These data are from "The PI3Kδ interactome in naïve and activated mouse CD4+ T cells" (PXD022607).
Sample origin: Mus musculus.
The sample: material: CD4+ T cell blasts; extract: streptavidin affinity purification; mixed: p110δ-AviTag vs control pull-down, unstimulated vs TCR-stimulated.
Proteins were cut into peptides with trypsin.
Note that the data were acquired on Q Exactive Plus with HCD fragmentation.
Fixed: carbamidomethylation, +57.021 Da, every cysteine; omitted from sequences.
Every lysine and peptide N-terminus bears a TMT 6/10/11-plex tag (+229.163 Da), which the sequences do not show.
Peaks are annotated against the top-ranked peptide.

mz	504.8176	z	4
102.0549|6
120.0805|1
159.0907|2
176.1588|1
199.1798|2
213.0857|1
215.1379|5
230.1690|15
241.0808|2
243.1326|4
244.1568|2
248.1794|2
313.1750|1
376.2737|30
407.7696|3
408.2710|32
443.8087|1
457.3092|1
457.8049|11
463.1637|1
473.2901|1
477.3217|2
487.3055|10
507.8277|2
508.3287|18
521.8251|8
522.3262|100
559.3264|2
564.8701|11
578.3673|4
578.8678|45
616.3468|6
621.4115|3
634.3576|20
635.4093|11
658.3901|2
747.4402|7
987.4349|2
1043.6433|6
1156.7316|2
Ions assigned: {"y1": 376.2737, "y3": 634.3576, "y4": 747.4402, "y6^2": 487.3055, "b3^2": 408.2710, "b4^2": 457.8049, "b5": 1043.6433, "b5^2": 522.3262, "b6": 1156.7316, "b6^2": 578.8678, "b7^2": 635.4093, "y2-H2O^2": 244.1568, "y3-H2O": 616.3468, "internal EI-CO": 215.1379, "internal EI": 243.1326, "immonium E": 102.0549, "cleaved tag": 230.1690}
Peptide call: KLDVEIILEEK
Confidence in the match: secure, 99%
Calculated monoisotopic mass: 2015.2487 Da
Mass error: -3.7 ppm
Matched intensity: 81%
Measured neutral mass: 2015.241 Da
Stretches of unproven order: K1-D3